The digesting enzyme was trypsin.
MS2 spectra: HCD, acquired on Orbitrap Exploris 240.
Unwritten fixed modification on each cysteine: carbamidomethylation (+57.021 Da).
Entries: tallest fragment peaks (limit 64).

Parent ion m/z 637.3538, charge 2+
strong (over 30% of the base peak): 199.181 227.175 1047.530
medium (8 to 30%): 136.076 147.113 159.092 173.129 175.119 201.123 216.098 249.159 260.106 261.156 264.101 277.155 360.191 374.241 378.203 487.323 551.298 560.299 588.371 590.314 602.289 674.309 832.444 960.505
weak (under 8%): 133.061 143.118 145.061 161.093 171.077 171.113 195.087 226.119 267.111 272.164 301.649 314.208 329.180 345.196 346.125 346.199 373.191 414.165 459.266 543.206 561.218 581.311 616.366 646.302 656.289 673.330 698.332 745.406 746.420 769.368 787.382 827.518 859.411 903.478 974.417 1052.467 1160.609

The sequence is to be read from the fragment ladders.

From precursor m/z 637.3538 and charge 2+, the neutral mass comes to 1272.693 Da.

From a start of water plus a proton (19.018), the y ions read from the C-terminal end:
y1 147.113: +128.095 = K
y2 261.156: +114.043 = N
y3 374.241: +113.085 = L/I
y4 487.323: +113.082 = L/I
y5 616.366: +129.043 = E
y6 745.406: +129.040 = E
y7 832.444: +87.038 = S
y8 903.478: +71.034 = A
y9 960.505: +57.027 = G
y10 1047.530: +87.025 = S
y11 1160.609: +113.079 = L/I
End of the y ladder to MH+: 113.09 = L/I

b series from the N-terminal end, starting value H+ (1.007):
b2 227.175: +226.168 = perhaps L/I + L/I
b3 314.208: +87.033 = S
b(n) 787.382: +473.174 = a gap, left open

The peptide matched here is LLSGASEELLNK; its mass is calculated as 1272.693 Da. Telling L from I takes more than these masses.

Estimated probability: 99%
Peaks accounted for:
y1 147.113
y2 261.156
y3 374.241
y4 487.323
y5 616.366
y6 745.406
y7 832.444
y8 903.478
y9 960.505
y10 1047.530
y11 1160.609
b2 227.175
b3 314.208
b8 787.382
b8-H2O 769.368
a2 199.181
int SG 145.061
int LS-CO 173.129
int LS 201.123
int SGA 216.098
int LSGA 329.180
int SEE 346.125